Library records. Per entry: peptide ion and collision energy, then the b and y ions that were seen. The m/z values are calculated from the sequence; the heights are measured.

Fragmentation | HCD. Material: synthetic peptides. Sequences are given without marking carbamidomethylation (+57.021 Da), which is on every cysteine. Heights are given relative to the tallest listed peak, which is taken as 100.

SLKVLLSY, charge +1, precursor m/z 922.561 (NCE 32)
- 201.12 (int. 8) b2
- 269.11 (int. 6) y2
- 329.22 (int. 22) b3
- 428.29 (int. 100) b4
- 541.37 (int. 74) b5
- 654.45 (int. 39) b6
- 722.44 (int. 5) y6
- 741.49 (int. 10) b7

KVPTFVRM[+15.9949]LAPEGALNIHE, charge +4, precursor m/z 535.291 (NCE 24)
- 148.06 (int. 9) y1
- 228.17 (int. 4) b2
- 285.12 (int. 11) y2
- 313.17 (int. 15) y5++
- 325.85 (int. 4) b8+++
- 348.69 (int. 5) y6++
- 363.55 (int. 3) b9+++
- 377.20 (int. 7) y7++
- 387.23 (int. 11) b10+++
- 398.20 (int. 7) y3
- 419.58 (int. 1) b11+++
- 462.59 (int. 4) b12+++
- 481.60 (int. 5) b13+++
- 488.28 (int. 12) b8++
- 490.25 (int. 51) y9++
- 505.28 (int. 1) b14+++
- 512.25 (int. 28) y4
- 544.82 (int. 27) b9++
- 580.34 (int. 100) b10++
- 625.33 (int. 26) y5
- 637.66 (int. 3) y17+++
- 693.38 (int. 12) b12++
- 696.37 (int. 5) y6
- 721.89 (int. 32) b13++
- 753.39 (int. 22) y7
- 757.41 (int. 31) b14++
- 882.43 (int. 4) y8
- 979.48 (int. 8) y9

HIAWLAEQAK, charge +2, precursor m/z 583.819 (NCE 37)
- 147.11 (int. 58) y1
- 218.15 (int. 28) y2
- 251.15 (int. 100) b2
- 311.18 (int. 2) b5++
- 322.19 (int. 24) b3
- 330.19 (int. 4) y6++
- 346.21 (int. 22) y3
- 475.25 (int. 23) y4
- 508.27 (int. 14) b4
- 546.29 (int. 35) y5
- 621.35 (int. 20) b5
- 659.37 (int. 29) y6
- 692.39 (int. 17) b6
- 821.43 (int. 9) b7
- 845.45 (int. 14) y7
- 916.49 (int. 47) y8
- 949.49 (int. 3) b8
- 1029.57 (int. 9) y9

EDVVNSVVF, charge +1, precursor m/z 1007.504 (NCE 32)
- 166.09 (int. 2) y1
- 245.08 (int. 44) b2
- 265.15 (int. 4) y2
- 344.15 (int. 100) b3
- 443.21 (int. 34) b4
- 557.26 (int. 11) b5
- 565.30 (int. 2) y5
- 644.29 (int. 29) b6
- 743.36 (int. 9) b7

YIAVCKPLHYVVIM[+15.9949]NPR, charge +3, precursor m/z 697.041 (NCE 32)
- 175.12 (int. 10) y1
- 272.17 (int. 23) y2
- 277.15 (int. 88) b2
- 323.67 (int. 1) y5++
- 348.19 (int. 56) b3
- 368.20 (int. 1) b6++
- 386.21 (int. 8) y3
- 447.26 (int. 5) b4
- 533.25 (int. 13) y4
- 541.79 (int. 8) b9++
- 572.80 (int. 17) y9++
- 607.29 (int. 2) b5
- 623.33 (int. 5) b10++
- 629.34 (int. 3) y10++
- 646.33 (int. 28) y5
- 672.86 (int. 4) b11++
- 677.87 (int. 26) y11++
- 722.39 (int. 2) b12++
- 735.39 (int. 5) b6
- 741.92 (int. 16) y12++
- 745.40 (int. 43) y6
- 821.93 (int. 35) y13++
- 832.44 (int. 1) b7
- 844.47 (int. 41) y7
- 871.47 (int. 30) y14++
- 906.98 (int. 100) y15++
- 945.52 (int. 5) b8
- 963.53 (int. 5) y16++
- 1007.53 (int. 34) y8
- 1082.58 (int. 6) b9
- 1144.59 (int. 13) y9
- 1257.68 (int. 4) y10
- 1354.73 (int. 29) y11
- 1482.82 (int. 2) y12